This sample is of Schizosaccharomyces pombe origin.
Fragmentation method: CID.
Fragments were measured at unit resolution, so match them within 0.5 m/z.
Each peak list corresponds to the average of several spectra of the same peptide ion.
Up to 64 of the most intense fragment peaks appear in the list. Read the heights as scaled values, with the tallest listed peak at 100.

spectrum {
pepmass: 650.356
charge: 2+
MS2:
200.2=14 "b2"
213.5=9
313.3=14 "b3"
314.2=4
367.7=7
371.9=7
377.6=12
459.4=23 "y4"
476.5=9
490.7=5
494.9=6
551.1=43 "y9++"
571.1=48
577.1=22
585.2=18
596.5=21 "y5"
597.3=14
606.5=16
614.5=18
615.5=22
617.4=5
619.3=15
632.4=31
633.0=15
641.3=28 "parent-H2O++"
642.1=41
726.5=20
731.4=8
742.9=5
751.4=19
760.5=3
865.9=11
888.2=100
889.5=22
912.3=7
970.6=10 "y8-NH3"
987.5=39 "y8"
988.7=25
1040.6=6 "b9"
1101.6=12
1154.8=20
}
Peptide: AQLVYEHAQLK (near certain)
Modifications: none | Chemical formula: C59H94N16O17 | Monoisotopic mass: 1298.6983 Da | Share of listed intensity explained: 26% | Species: Schizosaccharomyces pombe | Stretches of unproven order: A1-Q2, V4-E6, A8-Q9, L10-K11